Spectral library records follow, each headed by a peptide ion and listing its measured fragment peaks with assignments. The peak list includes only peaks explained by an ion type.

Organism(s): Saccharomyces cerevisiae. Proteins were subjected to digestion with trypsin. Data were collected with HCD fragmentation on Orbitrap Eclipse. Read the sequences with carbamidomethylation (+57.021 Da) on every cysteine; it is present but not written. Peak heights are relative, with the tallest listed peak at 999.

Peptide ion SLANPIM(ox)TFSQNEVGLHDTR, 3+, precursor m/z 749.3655
173.128	999	a2
175.119	153	y1
201.123	614	b2
254.148	140	b3-H2O
272.160	286	b3
276.165	503	y2
391.197	156	y3
528.253	292	y4
698.353	582	y6
701.844	209	y12²⁺
752.365	266	y13²⁺
797.426	242	y7
825.875	443	y14²⁺
922.450	218	y16-NH3²⁺
930.948	596	y16²⁺
1023.498	201	y18²⁺
1168.548	180	y10
1255.593	348	y11
1402.665	218	y12
1503.689	239	y13
Conf.: 99%

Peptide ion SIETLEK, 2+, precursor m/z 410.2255
173.128	999	a2
187.143	103	int. TL-CO
197.127	12	int. TL-H2O
201.123	109	b2
203.102	12	int. ET-CO
213.086	69	int. ET-H2O
215.138	61	int. TL
231.096	31	int. ET
243.133	55	int. IE
258.144	137	y2-H2O
276.155	148	y2
312.155	15	b3-H2O
326.170	84	int. IET-H2O
330.166	24	b3
344.180	51	int. IET
389.239	86	y3
473.223	23	int. ETLE
490.285	135	y4
601.317	200	y5-H2O
619.327	501	y5
732.410	32	y6
Conf.: 90%

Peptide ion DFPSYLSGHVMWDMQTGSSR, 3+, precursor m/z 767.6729
159.091	150	immonium W
175.117	60	y1
235.107	999	a2
263.103	105	b2
330.144	126	int. PSY-H2O
348.154	169	int. PSY
406.203	210	y4
507.250	345	y5
635.305	213	y6
680.310	300	y18³⁺
746.337	152	y13²⁺
789.848	93	y14²⁺
790.352	118	y14²⁺+i
846.394	294	y15²⁺
881.376	347	y8
927.914	254	y16²⁺
962.915	170	y17-NH3²⁺
971.436	282	y17²⁺
971.934	444	y17²⁺+i
1019.954	549	y18²⁺
1020.462	843	y18²⁺+i
1067.459	542	y9
1198.498	598	y10
1297.554	231	y11
Conf.: 99%

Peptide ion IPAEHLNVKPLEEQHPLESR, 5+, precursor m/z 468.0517
175.118	99	y1
183.148	193	a2
211.143	119	b2
262.150	247	y2
298.139	592	int. PAE
301.168	501	y5²⁺
338.145	69	int. AEH
340.186	119	int. PLE
391.192	207	y3
435.197	116	int. PAEH
445.435	330	y19⁵⁺
445.560	221	y11³⁺
445.635	336	y19⁵⁺+i
445.836	213	y19⁵⁺+2i
446.036	129	y19⁵⁺+3i
451.229	68	int. AEHL
498.250	59	y8²⁺
504.276	175	y4
548.282	134	b5
562.768	147	y9²⁺
601.328	996	y5
619.309	151	y10²⁺
642.676	109	y16³⁺
643.010	153	y16³⁺+i
659.328	79	y11-NH3²⁺
662.324	229	int. PAEHLN
667.836	999	y11²⁺
685.690	99	y17³⁺
709.371	213	y18³⁺
731.885	126	y12²⁺
738.389	167	y6
866.450	69	y7
995.482	70	y8
1124.531	82	y9
Conf.: 98%